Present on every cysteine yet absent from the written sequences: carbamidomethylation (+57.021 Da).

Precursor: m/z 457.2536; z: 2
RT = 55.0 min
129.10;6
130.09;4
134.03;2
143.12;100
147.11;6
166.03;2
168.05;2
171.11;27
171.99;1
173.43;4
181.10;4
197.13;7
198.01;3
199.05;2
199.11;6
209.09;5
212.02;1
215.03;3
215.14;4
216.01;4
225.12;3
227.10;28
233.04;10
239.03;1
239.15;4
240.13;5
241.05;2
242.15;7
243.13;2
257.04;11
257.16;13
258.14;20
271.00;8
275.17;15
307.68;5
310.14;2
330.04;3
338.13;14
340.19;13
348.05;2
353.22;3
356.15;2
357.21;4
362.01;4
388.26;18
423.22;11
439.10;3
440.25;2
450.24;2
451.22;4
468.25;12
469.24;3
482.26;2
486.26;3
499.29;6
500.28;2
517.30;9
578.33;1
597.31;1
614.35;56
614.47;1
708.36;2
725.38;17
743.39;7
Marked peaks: {"y1": 147.11, "y2": 275.17, "y3": 388.26, "y4": 517.30, "y5": 614.35, "y5^2": 307.68, "y6": 743.39, "b2": 171.11, "y1-H2O": 129.10, "y1-NH3": 130.09, "y2-H2O": 257.16, "y2-NH3": 258.14, "y4-H2O": 499.29, "y6-H2O": 725.38, "a2": 143.12, "int EP-CO": 199.11, "int EP-H2O": 209.09, "int LE-CO": 215.14, "int LE-H2O": 225.12, "int EP": 227.10, "int IQ": 242.15, "int LE": 243.13, "int EPE-H2O": 338.13, "int LEP": 340.19, "int EPE": 356.15, "int PEIQ": 468.25}
Best candidate: GLEPEIQK (99%)
Formula: C40H68N10O14 | Theoretical neutral mass: 912.4916 Da | Error: +1.1 ppm | Bond coverage: 6 of 7 | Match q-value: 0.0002 | Protein match: Centrosomal protein of 131 kDa (Cep131, Q62036) | Location: 687-694 | Species: Mus musculus

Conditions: The sample is from Mus musculus. Sample details: material: testis lysate; treatment: SLX/SLXL1 antibody immunoprecipitation. Digestion enzyme: trypsin. Note that fragmentation was by HCD.